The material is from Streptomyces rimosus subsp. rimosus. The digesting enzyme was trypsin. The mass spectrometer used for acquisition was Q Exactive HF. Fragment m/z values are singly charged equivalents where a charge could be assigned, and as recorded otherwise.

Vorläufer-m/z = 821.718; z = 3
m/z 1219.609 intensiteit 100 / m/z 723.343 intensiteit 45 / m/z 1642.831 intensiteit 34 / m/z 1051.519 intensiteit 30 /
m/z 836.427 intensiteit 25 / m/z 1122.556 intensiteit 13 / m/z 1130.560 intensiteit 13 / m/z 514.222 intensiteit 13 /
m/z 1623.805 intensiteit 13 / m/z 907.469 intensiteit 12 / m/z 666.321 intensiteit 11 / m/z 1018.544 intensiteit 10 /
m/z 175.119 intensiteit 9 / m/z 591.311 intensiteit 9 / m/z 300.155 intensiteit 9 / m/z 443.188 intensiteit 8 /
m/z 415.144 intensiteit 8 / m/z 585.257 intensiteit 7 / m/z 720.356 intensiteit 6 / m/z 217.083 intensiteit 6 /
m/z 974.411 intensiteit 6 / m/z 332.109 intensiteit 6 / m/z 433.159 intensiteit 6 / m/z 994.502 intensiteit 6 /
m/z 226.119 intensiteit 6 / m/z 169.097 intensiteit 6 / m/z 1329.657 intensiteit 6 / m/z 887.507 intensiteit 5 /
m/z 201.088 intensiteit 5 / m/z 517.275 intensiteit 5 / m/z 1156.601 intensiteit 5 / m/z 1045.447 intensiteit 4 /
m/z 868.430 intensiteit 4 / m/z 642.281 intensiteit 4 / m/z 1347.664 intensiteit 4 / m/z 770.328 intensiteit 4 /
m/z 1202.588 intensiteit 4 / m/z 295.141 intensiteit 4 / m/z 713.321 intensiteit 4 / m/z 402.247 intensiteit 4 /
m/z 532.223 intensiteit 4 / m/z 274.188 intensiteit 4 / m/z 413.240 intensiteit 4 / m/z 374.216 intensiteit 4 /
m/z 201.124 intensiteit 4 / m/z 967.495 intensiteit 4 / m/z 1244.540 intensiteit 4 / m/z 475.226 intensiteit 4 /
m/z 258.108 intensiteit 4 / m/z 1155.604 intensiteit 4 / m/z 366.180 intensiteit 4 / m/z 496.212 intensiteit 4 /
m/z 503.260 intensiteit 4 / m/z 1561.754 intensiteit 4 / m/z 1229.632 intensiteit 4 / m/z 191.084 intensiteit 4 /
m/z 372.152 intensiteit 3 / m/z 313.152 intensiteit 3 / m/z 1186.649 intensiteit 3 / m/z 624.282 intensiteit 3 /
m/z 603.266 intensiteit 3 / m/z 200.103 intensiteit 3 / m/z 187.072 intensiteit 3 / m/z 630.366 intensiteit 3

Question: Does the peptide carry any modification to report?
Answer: No.

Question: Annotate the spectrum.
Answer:
1219.609 y12
723.343 y6
1051.519 y10
836.427 y7
1122.556 y11
907.469 y8
666.321 y5
175.119 y1
415.144 b4-H2O
585.257 b6-H2O
217.083 b2
974.411 b11
332.109 b3
433.159 b4
994.502 y9
226.119 int QP
169.097 int PA
1329.657 y13-H2O
1045.447 b12
642.281 b7-H2O
1347.664 y13
770.328 b9-H2O
1202.588 y12-NH3
532.223 b5
374.216 y3
201.124 int TV
1244.540 b14
258.108 int EQ
503.260 y4
313.152 int PAGS
603.266 b6
200.103 int AQ
187.072 int AD

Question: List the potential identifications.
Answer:
* TDDTVAGGAADAAQPAGSALGYEQAR: confident

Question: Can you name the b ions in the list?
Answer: b2, b3, b4, b5, b6, b11, b12 and b14.